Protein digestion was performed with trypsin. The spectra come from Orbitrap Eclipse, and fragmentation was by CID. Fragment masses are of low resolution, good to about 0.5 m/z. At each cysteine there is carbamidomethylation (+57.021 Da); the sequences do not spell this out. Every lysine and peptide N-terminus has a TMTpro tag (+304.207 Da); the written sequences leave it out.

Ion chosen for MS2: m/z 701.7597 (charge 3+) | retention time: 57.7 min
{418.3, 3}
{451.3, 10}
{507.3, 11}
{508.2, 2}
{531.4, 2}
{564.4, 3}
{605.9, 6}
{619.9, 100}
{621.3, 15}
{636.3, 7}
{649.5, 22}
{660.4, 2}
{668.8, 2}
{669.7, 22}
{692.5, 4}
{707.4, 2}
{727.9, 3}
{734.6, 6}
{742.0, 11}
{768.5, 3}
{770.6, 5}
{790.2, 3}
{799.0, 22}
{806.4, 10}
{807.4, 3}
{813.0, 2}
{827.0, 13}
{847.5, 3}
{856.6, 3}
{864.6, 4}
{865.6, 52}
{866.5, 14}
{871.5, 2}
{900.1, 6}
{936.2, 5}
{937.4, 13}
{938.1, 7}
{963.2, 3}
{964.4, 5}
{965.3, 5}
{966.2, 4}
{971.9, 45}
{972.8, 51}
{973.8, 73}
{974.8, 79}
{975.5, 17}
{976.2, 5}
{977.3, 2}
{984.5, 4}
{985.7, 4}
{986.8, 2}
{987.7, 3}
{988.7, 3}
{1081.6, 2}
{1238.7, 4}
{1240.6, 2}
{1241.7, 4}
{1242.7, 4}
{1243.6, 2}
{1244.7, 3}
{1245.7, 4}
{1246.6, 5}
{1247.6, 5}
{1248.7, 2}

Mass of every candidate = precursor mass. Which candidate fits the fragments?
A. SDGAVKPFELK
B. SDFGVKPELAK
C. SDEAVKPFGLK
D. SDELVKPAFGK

The peptide is SDEAVKPFGLK (C). Matched b and y ion counts: 9 for A, 7 for B, 19 for C and 8 for D.

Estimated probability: 99%
Ions assigned: 619.9 b6(2+), 865.6 y5, 799.0 y9(2+), 649.5 y6(2+), 621.3 y3, 866.5 y5 M+1, 827.0 b10(2+), 507.3 b2, 742.0 b8(2+), 451.3 y1, 806.4 b5, 636.3 b3, 734.6 y8(2+), 770.6 b9(2+), 1238.7 b6, 807.4 b5 M+1, 768.5 y4, 856.6 y10(2+), 564.4 y2, 508.2 b2 M+1, 707.4 b4